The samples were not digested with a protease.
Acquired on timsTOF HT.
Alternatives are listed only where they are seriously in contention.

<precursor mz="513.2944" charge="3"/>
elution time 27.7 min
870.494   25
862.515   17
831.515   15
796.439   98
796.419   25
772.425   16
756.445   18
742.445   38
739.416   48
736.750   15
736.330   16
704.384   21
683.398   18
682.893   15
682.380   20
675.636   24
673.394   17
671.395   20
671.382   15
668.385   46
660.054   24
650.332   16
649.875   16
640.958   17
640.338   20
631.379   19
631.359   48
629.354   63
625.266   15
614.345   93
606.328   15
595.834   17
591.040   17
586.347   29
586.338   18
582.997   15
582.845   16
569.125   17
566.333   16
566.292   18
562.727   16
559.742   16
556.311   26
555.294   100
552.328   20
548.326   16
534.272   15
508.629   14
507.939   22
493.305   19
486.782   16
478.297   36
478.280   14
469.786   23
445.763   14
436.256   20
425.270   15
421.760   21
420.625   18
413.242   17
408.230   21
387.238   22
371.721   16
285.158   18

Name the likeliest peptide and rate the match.
LGRTWKGAIFGGFK (99%)

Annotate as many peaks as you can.
408.230: y4, 555.294: y5, 668.385: y6, 739.416: y7, 796.439: y8, 606.328: y11^2, 614.345: b5, 742.445: b6, 371.721: b6^2, 870.494: b8, 704.384: y13-NH3^2, 586.347: a5

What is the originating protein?
Alcohol dehydrogenase 1 (Adh1, P00329), residues 311 to 324.

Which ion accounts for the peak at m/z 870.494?
m/z: 870.494 | Ion: b8 | Description: the first 8 residues (LGRTWKGA), charge 1+

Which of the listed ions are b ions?
b5, b6 and b8.

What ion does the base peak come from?
What appears at m/z 555.294 is y5, namely the last 5 residues (FGGFK), charge 1+.